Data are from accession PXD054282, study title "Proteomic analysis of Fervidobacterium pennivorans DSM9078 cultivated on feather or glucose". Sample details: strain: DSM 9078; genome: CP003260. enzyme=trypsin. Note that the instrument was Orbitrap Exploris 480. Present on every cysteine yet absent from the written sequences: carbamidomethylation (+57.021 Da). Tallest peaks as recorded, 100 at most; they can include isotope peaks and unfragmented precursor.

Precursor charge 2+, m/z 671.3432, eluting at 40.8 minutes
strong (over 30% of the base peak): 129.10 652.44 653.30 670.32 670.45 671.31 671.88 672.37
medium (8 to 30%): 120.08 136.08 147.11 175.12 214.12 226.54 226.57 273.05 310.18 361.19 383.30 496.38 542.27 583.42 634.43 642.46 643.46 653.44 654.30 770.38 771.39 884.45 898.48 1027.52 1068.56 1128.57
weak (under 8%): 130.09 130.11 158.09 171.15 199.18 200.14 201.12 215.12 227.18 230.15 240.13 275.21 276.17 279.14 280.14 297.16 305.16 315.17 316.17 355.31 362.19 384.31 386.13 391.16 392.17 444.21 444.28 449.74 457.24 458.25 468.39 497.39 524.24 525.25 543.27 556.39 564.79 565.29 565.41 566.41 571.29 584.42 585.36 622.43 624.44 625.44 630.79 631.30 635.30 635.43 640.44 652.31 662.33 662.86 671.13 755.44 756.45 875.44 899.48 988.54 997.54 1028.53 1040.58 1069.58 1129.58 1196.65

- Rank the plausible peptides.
  GGVTEKVEGFYR
How sure: 99%
Other possibilities: none close

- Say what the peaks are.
  653.30,y5-H2O
214.12,b3
770.38,y6
898.48,y7
175.12,y1
1128.57,y9
1027.52,y8
120.08,imm. F
542.27,y4
771.39,y6 isotope
654.30,y5-H2O isotope
136.08,imm. Y
899.48,y7 isotope
564.79,y9++
1028.53,y8 isotope
315.17,b4
662.33,prec-H2O++
1129.58,y9 isotope
297.16,b4-H2O
449.74,y7++
565.29,y9++ isotope
158.09,y1-NH3
543.27,y4 isotope
215.12,b3 isotope
444.21,b5

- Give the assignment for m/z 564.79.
  The peak at m/z 564.79 comes from y9++, that is, the last 9 residues (TEKVEGFYR), charge 2+.

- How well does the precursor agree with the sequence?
  The deviation from the calculated m/z of 671.3435 is -0.5 ppm.

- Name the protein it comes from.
  endopeptidase La (Ferpe_1974, H9UES9), residues 679 to 690.